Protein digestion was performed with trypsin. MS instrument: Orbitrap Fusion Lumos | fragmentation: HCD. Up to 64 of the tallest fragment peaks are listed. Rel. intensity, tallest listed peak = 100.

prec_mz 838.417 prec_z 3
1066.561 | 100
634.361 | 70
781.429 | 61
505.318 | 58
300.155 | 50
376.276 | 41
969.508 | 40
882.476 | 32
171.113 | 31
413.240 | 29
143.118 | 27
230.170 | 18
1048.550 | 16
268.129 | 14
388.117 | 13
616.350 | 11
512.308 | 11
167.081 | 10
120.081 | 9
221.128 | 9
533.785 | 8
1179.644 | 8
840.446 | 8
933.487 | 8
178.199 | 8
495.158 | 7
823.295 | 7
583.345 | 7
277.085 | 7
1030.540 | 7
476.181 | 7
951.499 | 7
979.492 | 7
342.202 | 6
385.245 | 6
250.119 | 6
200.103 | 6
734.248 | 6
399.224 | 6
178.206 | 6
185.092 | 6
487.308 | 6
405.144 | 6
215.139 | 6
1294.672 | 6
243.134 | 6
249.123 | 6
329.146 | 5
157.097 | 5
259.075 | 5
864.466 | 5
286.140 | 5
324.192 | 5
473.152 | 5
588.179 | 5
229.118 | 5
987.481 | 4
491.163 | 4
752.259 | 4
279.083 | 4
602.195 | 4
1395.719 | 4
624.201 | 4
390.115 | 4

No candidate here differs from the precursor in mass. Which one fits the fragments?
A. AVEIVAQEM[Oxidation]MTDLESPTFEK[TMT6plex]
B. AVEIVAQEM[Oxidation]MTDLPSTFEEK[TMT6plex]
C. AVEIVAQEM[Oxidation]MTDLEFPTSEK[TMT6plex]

Option B.

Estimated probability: 0.90
Runners-up: AVEIVAQEMM[Oxidation]TDLPSTFEEK[TMT6plex], probability 0.05
Fragment assignments for the leading candidate:
376.276  y1
505.318  y2
634.361  y3
781.429  y4
882.476  y5
969.508  y6
1066.561  y7
533.785  y7++
1179.644  y8
1294.672  y9
1395.719  y10
171.113  b2
300.155  b3
413.240  b4
512.308  b5
583.345  b6
840.446  b8
987.481  b9
487.308  y2-H2O
616.350  y3-H2O
864.466  y5-H2O
951.499  y6-H2O
1048.550  y7-H2O
143.118  a2
385.245  a4
157.097  int PS-CO
167.081  int PS-H2O
185.092  int PS
200.103  int AQ
215.139  int EI-CO
221.128  int TF-CO
229.118  int VE
243.134  int EI
249.123  int TF
259.075  int EM[Oxidation]-H2O
268.129  int PST-H2O
277.085  int EM[Oxidation]
279.083  int M[Oxidation]M
286.140  int PST
324.192  int VEI-H2O
329.146  int AQE
342.202  int VEI
399.224  int LPST
405.144  int QEM[Oxidation]
476.181  int AQEM[Oxidation]
495.158  int M[Oxidation]MTD
120.081  imm F
230.170  cleaved tag